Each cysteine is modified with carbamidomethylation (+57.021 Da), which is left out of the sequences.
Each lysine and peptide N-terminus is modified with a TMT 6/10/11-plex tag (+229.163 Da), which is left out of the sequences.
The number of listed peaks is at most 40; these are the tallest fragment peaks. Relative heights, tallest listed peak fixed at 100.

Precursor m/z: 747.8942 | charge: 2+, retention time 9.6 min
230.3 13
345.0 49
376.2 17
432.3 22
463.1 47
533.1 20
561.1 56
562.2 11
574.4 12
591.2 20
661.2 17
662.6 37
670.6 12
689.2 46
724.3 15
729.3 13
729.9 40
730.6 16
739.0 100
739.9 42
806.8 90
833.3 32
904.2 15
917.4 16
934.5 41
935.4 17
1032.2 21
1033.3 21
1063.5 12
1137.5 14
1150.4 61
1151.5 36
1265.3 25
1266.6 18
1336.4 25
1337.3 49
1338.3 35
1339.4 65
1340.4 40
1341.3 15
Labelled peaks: 376.2: y1 +K, 463.1: y2 +S, 591.2: y3 +Q, 662.6: y4 +A, 934.5: y7 +QGS, 1063.5: y8 +E, 1150.4: y9 +S, 345.0: b1 +D, 432.3: b2 +S, 561.1: b3 +E, 689.2: b4 +Q, 833.3: b6 +GS, 904.2: b7 +A, 1032.2: b8 +Q, 917.4: y7-17, 729.3: b5-17, 533.1: a3, 661.2: a4, 739.0: prec-18(2+), 562.2: b3 13C, 935.4: y7 13C, 1151.5: y9 13C
Peptide candidates:
1. DSEQGSAQSK (confidence 0.99)
PTMs: only the fixed ones | Formula: C55[13C]8H105N15[15N]2O24 | Error: +0.7 ppm | Matched intensity: 56% | Bonds covered: 8 of 9 | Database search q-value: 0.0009 | From protein: Protein PRRC2B (Prrc2b, Q7TPM1) | Species: Mus musculus | Measured neutral mass: 1493.774 Da | Residues whose order the peaks leave open: G5-S6

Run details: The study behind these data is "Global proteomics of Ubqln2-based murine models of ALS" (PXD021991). The study's record names Homo sapiens and Mus musculus. Recorded for this sample: material: hippocampus; tmt channels: Ubqln2 knockout and wild type littermates mixed; method: TMT10-plex SPS-MS3, Orbitrap Fusion; fraction: 6. For digestion, trypsin was used. Method used for fragmentation: CID. Low-resolution MS/MS; allow 0.5 m/z on fragment masses.